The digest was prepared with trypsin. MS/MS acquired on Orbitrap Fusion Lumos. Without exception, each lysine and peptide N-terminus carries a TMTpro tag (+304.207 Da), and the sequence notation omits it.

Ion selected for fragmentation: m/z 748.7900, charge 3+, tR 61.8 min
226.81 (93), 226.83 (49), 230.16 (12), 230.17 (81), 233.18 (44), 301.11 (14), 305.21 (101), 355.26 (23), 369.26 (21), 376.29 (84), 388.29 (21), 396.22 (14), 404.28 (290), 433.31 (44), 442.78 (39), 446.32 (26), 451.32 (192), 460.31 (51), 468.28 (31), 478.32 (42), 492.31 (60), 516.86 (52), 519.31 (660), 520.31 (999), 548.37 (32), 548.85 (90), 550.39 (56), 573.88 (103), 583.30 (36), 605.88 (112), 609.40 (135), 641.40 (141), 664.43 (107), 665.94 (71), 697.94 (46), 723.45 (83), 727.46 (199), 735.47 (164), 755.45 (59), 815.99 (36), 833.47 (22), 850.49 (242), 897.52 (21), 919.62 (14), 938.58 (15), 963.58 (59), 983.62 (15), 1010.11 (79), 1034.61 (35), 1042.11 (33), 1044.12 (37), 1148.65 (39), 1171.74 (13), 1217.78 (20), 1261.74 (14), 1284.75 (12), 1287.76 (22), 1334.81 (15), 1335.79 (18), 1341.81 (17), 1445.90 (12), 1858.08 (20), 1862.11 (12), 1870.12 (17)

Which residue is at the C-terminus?
Residue: lysine (K).

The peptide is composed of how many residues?
Number of residues: 12.

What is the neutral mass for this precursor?
It comes to 2243.348 Da, via (m/z − 1.00728) × 3.

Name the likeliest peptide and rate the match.
KM[Oxidation]VINALN[Deamidated]ANVK - confident, 99%

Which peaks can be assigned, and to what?
451.32: y1
550.39: y2
664.43: y3
735.47: y4
850.49: y5
963.58: y6
1034.61: y7
1148.65: y8
1261.74: y9
369.26: b1++
442.78: b2++
983.62: b3
492.31: b3++
548.85: b4++
605.88: b5++
641.40: b6++
697.94: b7++
755.45: b8++
897.52: b11++
433.31: y1-H2O
833.47: y5-NH3
919.62: b3-CH4SO
1217.78: b6-CH4SO
1445.90: b8-CH4SO
727.46: parent-CH4SO+++
301.11: internal-N[Deamidated]AN
305.21: intact tag

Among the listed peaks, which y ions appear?
y1, y2, y3, y4, y5, y6, y7, y8 and y9.